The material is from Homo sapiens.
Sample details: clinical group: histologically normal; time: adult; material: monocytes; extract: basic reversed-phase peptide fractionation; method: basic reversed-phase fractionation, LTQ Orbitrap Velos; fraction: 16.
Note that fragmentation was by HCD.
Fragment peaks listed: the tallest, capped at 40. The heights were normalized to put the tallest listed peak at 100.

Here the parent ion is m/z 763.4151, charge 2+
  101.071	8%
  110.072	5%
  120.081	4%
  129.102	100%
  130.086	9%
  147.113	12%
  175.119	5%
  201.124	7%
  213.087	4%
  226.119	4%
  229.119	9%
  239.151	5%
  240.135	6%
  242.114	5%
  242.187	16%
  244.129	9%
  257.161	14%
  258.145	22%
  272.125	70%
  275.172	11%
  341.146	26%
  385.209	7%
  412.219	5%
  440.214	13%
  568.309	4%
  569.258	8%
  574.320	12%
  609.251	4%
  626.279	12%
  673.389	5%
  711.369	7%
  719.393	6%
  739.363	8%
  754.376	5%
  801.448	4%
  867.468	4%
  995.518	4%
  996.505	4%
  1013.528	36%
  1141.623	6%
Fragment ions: 147.113 = y1; 275.172 = y2; 574.320 = y5; 673.389 = y6; 801.448 = y7; 1013.528 = y9; 1141.623 = y10; 272.125 = b2; 385.209 = b3; 129.102 = y1-H2O; 130.086 = y1-NH3; 257.161 = y2-H2O; 258.145 = y2-NH3; 995.518 = y9-H2O; 996.505 = y9-NH3; 244.129 = a2; 201.124 = internal-VE-CO; 213.087 = internal-PD; 229.119 = internal-VE; 242.187 = internal-LK; 341.146 = internal-PDQ; 440.214 = internal-PDQV; 569.258 = internal-PDQVE; 626.279 = internal-PDQVEG; 101.071 = Imm-Q
Plausible peptides: {"[Carbamyl]-DLLKPDQVEGIQK": "99%"}
Mods: carbamylation on the N-terminus | Theoretical neutral mass: 1524.8148 Da | Precursor error: +0.6 ppm | Source protein: Kinectin (KTN1, Q86UP2) | Protein positions: 253-265 | Species: Homo sapiens | Order taken from the database: D1-L2, P5-D6, E9-I11